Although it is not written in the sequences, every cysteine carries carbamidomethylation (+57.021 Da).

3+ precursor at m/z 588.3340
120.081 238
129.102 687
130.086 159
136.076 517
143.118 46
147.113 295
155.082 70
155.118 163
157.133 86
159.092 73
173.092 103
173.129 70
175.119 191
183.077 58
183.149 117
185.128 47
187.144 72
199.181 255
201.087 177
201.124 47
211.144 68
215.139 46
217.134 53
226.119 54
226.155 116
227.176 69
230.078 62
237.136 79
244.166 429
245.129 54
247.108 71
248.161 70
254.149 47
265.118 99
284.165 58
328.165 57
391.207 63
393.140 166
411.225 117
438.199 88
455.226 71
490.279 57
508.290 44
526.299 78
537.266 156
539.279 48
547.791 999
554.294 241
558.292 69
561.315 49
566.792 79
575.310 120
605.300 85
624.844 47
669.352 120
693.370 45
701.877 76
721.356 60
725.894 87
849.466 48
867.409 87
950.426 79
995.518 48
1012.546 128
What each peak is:
mz,ion
147.113,y1 +K
244.166,y2 +P
155.118,b1 +[+26.0157]-K
455.226,b4 +EGN
554.294,b5 +V
1012.546,b9
575.310,b10 2+ +H
624.844,b11 2+ +V
129.102,y1-H2O
130.086,y1-NH3
226.155,y2-H2O
438.199,b4-NH3
537.266,b5-NH3
995.518,b9-NH3
566.792,b10-NH3 2+
701.877,b13-H2O 2+
526.299,a5
120.081,immonium F
Shortlist: {"[+26.0157]-KEGNVPFTLHVATVPK": "85%", "other": "15%"}
Modified residues: an acetaldehyde adduct on the N-terminus
Share of listed intensity explained: 39%
Stretches of unproven order: E2-N4, P6-L9, A12-V14

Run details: The digestion used trypsin. The mass spectrometer used for acquisition was Q Exactive.